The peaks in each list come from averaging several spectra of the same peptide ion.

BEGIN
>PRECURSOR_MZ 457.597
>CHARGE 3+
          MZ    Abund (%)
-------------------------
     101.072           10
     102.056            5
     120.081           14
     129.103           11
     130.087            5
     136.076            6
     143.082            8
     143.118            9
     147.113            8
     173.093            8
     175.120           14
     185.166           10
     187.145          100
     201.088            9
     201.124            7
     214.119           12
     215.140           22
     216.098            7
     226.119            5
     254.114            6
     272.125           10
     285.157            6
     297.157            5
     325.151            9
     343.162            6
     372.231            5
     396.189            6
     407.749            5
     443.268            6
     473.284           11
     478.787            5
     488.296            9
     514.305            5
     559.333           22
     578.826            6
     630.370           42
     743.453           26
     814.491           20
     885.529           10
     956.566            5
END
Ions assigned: 175.12 -> y1 +R, 488.30 -> y4 +ANK, 559.33 -> y5 +A, 630.37 -> y6 +A, 743.45 -> y7 +L, 372.23 -> y7++, 814.49 -> y8 +A, 407.75 -> y8++, 885.53 -> y9 +A, 443.27 -> y9++, 956.57 -> y10 +A, 478.79 -> y10++, 514.31 -> y11++ +A, 578.83 -> y12++ +E, 215.14 -> b2 +TL, 187.15 -> a2, 143.08 -> internal-AA, 173.09 -> internal-EA-CO, 201.09 -> internal-EA, 214.12 -> internal-AAA, 254.11 -> internal-EAA-H2O, 272.13 -> internal-EAA, 285.16 -> internal-AAAA, 343.16 -> internal-EAAA, 102.06 -> immonium E
Rank 1: TLEAAAALAAANKR (0.99)
PTMs: none | Monoisotopic mass: 1369.7678 Da | Share of listed intensity explained: 75%

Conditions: Sample origin: Escherichia coli. The method of fragmentation was HCD.